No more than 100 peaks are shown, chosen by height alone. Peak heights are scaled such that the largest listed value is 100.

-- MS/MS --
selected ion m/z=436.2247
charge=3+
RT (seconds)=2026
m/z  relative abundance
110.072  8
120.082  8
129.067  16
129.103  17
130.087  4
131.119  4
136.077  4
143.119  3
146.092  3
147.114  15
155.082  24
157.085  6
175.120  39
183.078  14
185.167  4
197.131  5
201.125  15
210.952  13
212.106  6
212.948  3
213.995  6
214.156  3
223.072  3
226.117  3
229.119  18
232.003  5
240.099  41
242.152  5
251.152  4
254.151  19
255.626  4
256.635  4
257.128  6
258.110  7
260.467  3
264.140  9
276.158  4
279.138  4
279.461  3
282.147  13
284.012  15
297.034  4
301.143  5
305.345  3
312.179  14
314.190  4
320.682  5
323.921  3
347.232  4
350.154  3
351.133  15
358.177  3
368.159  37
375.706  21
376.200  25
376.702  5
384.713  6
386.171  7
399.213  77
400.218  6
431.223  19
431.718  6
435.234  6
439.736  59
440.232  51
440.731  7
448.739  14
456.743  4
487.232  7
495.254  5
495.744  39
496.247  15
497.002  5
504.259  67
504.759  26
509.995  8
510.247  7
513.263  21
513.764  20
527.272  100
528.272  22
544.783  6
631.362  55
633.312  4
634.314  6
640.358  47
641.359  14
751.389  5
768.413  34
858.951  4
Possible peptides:
- (-17.03)-QAVEQQIQSHR, probability 99%
Formula: C54H87N19O19
Share of listed intensity explained: 65%
Cleavages seen: 9 of 10
Observed mass: 1305.652 Da
Ion assignments: y1 +R 175.120; y2 +H 312.179; y3 +S 399.213; y4 +Q 527.272; y4(2+) 264.140; y5 +I 640.358; y5(2+) 320.682; y6 +Q 768.413; y6(2+) 384.713; y7(2+) +Q 448.739; y8(2+) +E 513.263; b2 +(-17.03)-QA 183.078; b3 +V 282.147; y4-NH3 510.247; y4-NH3(2+) 255.626; y6-NH3 751.389; y6-H2O(2+) 375.706; y6-NH3(2+) 376.200; y7-H2O(2+) 439.736; y8-H2O(2+) 504.259; a2 155.082; a3 254.151; internal VE-CO 201.125; internal QI-CO 214.156; internal VE 229.119; internal EQ-H2O 240.099; internal QI 242.152; internal QQ 257.128; internal EQ 258.110; internal EQQ-H2O 368.159; internal EQQ 386.171; H immonium 110.072; y6-NH3(2+)+i 376.702; y3+i 400.218; y8-H2O(2+)+i 504.759; y8(2+)+i 513.764; y4+i 528.272; y5+i 641.359

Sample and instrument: Sample: Homo sapiens. enzyme=trypsin. Fragmentation type: HCD.